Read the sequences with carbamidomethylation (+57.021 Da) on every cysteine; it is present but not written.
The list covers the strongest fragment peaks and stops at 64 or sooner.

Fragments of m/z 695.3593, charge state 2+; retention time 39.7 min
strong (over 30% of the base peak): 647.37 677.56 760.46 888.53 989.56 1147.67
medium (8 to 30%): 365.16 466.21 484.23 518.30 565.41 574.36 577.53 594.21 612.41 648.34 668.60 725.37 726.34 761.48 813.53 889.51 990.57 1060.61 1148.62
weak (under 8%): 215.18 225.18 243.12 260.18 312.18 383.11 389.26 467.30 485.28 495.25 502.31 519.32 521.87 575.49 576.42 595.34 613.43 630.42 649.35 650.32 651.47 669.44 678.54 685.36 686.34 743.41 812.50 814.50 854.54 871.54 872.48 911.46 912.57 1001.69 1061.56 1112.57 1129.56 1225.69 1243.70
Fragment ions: y2 +LK = 260.18, y3 +E = 389.26, y4 +E = 518.30, y5 +E = 647.37, y6 +I = 760.46, y7 +Q = 888.53, y8 +T = 989.56, y9 +A = 1060.61, y10 +S = 1147.67, y10²⁺ = 574.36, b5 = 502.31, b8 +QIE = 872.48, y7-NH3 = 871.54, y10-H2O = 1129.56, y10-H2O²⁺ = 565.41, b2-H2O = 225.18, b3-H2O = 312.18, b5-H2O = 484.23, b6-H2O = 612.41, b7-H2O = 725.37, b8-H2O = 854.54, b10-H2O = 1112.57, b11-H2O = 1225.69, a2 = 215.18, y4+i = 519.32, y5+i = 648.34, b7-H2O+i = 726.34, y6+i = 761.48, y7+i = 889.51, y8+i = 990.57, y9+i = 1061.56, y10+i = 1148.62
First choice: ELSATQIEEELK
Assignment confidence: high
Formula: C59H100N14O24
Precursor mass error: +0.4 ppm
Intensity explained: 61%
Backbone bonds with an ion: 9 of 11
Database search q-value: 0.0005
Species: Bacillus subtilis
Neutral mass: 1388.704 Da
Peptide ends: one end was not made by the enzyme
Order not fixed by the main ion series: E1-L2, L11-K12

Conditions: The sample comes from Bacillus subtilis subsp. subtilis str. 168. Digestion protease: trypsin. Fragmentation was carried out by CID. Fragment tolerance: 0.5 m/z.